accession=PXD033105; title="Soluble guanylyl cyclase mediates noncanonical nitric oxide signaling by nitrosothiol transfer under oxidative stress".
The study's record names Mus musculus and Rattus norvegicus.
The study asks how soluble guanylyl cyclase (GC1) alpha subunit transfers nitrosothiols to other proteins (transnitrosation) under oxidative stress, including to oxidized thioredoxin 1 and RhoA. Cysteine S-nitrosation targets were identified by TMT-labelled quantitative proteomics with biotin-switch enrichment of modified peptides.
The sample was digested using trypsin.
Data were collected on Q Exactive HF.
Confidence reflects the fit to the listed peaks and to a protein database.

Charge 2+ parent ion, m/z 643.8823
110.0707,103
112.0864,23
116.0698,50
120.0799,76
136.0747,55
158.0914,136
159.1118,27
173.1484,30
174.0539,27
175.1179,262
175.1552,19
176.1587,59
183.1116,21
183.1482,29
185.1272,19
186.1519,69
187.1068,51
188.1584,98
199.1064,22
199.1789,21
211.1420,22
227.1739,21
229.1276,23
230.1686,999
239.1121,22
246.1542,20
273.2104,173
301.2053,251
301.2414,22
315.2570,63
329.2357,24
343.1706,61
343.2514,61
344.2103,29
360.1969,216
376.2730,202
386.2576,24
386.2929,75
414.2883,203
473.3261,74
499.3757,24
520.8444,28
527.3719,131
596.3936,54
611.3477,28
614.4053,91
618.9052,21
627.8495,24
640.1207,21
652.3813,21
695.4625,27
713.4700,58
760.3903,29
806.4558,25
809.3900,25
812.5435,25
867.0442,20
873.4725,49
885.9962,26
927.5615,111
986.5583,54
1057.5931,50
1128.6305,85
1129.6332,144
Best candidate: [+229.1629]-ALLSVVDNAR
ID confidence: very strong, 99%
Share of listed intensity explained: 65%
Bonds covered: 9 of 9
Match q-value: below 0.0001
Protein match: 5'-3' exonuclease PLD3 (Pld3, Q5FVH2)
Residues the ladder does not order: none
Annotation: 112.0864: Imm-R-NH3; 158.0914: y1-NH3+; 159.1118: int SV-CO; 175.1179: y1+; 187.1068: int SV; 199.1789: int LL-CO; 227.1739: int LL; 229.1276: y2-NH3+; 230.1686: tag ion; 246.1542: y2+; 273.2104: a1+; 301.2053: b1+; 343.1706: y3-NH3+; 360.1969: y3+; 386.2929: a2+; 414.2883: b2+; 499.3757: a3+; 527.3719: b3+; 596.3936: b4-H2O+; 614.4053: b4+; 695.4625: b5-H2O+; 713.4700: b5+; 760.3903: y7+; 812.5435: b6+; 873.4725: y8+; 927.5615: b7+; 986.5583: y9+